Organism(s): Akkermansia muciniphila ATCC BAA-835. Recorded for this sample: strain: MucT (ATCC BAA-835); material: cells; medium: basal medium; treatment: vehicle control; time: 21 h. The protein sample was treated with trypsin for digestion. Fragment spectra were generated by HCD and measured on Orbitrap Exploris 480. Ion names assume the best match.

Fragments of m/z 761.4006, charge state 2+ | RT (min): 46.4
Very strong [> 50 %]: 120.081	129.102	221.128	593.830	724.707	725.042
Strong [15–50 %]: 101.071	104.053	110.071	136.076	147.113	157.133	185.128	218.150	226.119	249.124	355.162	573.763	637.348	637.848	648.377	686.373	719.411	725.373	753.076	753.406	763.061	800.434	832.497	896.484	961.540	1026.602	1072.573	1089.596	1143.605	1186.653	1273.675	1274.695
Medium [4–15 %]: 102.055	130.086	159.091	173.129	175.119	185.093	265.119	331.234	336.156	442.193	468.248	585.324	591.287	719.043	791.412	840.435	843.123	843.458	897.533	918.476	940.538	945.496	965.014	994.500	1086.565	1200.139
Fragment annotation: {"y1": 147.113, "y2": 218.150, "y3": 331.234, "y6": 648.377, "y7": 719.411, "y8": 832.497, "y9": 961.540, "y10": 1089.596, "y11": 1186.653, "y11++": 593.830, "y12": 1273.675, "y12++": 637.348, "b2": 249.124, "b3": 336.156, "y1-H2O": 129.102, "y1-NH3": 130.086, "y10-NH3": 1072.573, "a2": 221.128, "internal PQE": 355.162, "internal SPQE": 442.193, "internal PQEI": 468.248, "imm. Q": 101.071, "imm. E": 102.055, "imm. M": 104.053, "imm. F": 120.081, "y12++ isotope": 637.848}
Peptide call: TFSPQEIASMVLAK
How sure: firm
Close rivals: none close
Modifications: none | Calculated monoisotopic mass: 1520.7909 Da | Precursor error: -2.8 ppm | Intensity explained: 51% | Backbone bonds with an ion: 10 of 13 | Taxon: Akkermansia muciniphila | Measured neutral mass: 1520.787 Da | Residues the ladder does not order: T1-F2, S9-V11